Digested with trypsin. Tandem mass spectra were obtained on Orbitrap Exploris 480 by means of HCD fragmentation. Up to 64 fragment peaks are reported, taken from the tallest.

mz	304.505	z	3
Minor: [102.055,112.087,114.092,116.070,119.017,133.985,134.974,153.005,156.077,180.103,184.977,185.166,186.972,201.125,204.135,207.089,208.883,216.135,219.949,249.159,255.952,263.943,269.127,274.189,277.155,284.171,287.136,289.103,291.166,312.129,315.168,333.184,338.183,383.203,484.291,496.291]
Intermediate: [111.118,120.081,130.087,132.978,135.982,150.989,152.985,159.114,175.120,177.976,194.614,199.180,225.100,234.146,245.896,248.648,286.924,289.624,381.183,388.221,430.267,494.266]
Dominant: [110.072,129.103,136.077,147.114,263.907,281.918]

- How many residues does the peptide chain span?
  9 residues in total.

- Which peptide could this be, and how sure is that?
  1. ISHSVPGSK	secure

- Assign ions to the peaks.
  immonium H: 110.072
y1-H2O+: 129.103
y1-NH3+: 130.087
y1+: 147.114
y4++: 194.614
b2+: 201.125
y2-H2O+: 216.135
y2+: 234.146
y3+: 291.166
b3+: 338.183
b8++: 383.203
y4+: 388.221

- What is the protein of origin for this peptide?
  Amidase domain-containing protein (A0A8R2DJE9), residues 11 to 19 (shared; other genes: 1).

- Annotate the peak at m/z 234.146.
  The signal at m/z 234.146 is annotated y2+: the last 2 residues (SK), charge 1+.

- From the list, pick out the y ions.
  y1, y2, y3 and y4.

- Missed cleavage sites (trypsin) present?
  No, none.